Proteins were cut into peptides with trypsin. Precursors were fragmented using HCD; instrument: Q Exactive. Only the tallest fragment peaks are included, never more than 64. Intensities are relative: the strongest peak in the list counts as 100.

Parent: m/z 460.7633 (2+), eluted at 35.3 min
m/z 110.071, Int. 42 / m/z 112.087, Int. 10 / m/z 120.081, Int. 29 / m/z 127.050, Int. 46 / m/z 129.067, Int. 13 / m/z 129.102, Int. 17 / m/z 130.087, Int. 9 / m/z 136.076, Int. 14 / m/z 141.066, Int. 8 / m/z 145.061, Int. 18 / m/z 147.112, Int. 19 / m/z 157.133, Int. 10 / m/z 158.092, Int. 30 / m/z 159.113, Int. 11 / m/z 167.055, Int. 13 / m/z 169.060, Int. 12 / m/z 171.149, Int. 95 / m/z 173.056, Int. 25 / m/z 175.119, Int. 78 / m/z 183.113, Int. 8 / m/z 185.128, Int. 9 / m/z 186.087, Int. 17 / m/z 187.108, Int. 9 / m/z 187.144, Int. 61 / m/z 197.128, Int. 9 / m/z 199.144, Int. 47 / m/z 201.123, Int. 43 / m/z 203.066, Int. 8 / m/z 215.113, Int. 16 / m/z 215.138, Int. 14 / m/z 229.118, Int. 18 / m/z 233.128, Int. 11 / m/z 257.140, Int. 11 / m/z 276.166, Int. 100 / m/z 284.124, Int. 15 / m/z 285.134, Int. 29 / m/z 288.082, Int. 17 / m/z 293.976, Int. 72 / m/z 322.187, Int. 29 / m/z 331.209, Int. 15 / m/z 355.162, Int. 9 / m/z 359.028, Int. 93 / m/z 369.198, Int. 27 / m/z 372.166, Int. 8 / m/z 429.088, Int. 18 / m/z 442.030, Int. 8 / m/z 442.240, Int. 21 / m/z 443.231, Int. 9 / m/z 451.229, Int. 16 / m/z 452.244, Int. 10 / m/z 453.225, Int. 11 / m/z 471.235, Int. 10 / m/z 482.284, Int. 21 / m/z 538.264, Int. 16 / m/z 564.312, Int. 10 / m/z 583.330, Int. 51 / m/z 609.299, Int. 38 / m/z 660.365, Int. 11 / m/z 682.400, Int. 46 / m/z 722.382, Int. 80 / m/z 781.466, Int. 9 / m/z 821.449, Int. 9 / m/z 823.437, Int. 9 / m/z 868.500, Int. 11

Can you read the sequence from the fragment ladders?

Precursor (2+) at m/z 460.7633: neutral mass 919.512 Da.

y series, C-terminal residue first, counted from water plus a proton (19.018):
y1 175.119: +156.101 = R
y2 276.166: +101.047 = T
y4 538.264: +262.098 = a gap (could be D + F, or M + M, in either order)
y5 609.299: +71.035 = A
y6 722.382: +113.083 = L/I
y7 821.449: +99.067 = V
From the final y ion to the whole peptide (MH+): 99.07 = V

These steps get as far as VVLA[gap 262.098]TR, leaving the gaps open. Any L could be I.

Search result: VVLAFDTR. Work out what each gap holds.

FD accounts for the 262.098 gap (calc. 262.095).
Whole peptide: calculated 919.513 Da, measured 919.512.

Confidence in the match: very strong
Marked peaks: y2 276.17 | a2 171.15 | y6 722.38 | y1 175.12 | b2 199.14 | y5 609.30 | y1-NH3 158.09 | immonium F 120.08 | y4 538.26 | immonium R-NH3 112.09 | y7 821.45